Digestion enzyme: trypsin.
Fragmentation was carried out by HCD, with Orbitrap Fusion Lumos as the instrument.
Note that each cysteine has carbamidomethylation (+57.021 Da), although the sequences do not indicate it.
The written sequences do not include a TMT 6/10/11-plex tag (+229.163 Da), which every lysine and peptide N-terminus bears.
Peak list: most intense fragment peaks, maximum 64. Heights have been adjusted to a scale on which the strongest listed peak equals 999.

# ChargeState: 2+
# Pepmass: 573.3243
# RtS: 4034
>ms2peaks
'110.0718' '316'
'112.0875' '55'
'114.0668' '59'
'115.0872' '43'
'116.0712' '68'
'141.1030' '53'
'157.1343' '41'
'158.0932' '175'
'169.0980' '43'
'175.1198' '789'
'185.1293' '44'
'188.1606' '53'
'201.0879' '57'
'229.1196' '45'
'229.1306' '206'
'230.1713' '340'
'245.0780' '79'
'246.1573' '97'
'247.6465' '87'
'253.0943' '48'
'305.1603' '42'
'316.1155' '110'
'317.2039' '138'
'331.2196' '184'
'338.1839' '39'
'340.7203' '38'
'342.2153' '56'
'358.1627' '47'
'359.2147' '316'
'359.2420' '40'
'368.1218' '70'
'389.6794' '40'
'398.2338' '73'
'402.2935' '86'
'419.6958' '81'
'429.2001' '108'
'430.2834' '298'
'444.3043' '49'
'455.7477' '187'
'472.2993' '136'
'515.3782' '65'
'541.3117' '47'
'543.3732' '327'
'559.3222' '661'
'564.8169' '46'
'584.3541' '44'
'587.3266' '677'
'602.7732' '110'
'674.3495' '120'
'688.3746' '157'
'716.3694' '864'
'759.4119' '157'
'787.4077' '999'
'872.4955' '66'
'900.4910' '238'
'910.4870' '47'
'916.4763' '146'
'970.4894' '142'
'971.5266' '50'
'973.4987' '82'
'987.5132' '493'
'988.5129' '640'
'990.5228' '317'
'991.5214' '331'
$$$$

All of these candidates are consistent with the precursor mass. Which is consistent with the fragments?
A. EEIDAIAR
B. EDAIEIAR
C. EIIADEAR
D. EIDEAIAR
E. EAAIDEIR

Option D.

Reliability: 99%
Ions assigned: {"b5": 787.4077, "b4": 716.3694, "y1": 175.1198, "b3": 587.3266, "y5": 559.3222, "intact tag": 230.1713, "b1": 359.2147, "y4": 430.2834, "b6": 900.4910, "y2-NH3": 229.1306, "a1": 331.2196, "y1-NH3": 158.0932, "a5": 759.4119, "a4": 688.3746, "b2": 472.2993, "y6": 674.3495, "int(DEA)": 316.1155, "int(IDEA)": 429.2001, "y2": 246.1573, "int(DE)": 245.0780, "a6": 872.4955, "int(EA)": 201.0879, "y3-NH3": 342.2153, "R-NH3 immonium": 112.0875, "b7": 971.5266, "a2": 444.3043, "int(IDE)": 358.1627, "y5-H2O": 541.3117, "precursor-NH3^2+": 564.8169, "int(ID)": 229.1196, "int(AI)": 185.1293, "int(AI-CO)": 157.1343, "y3": 359.2420}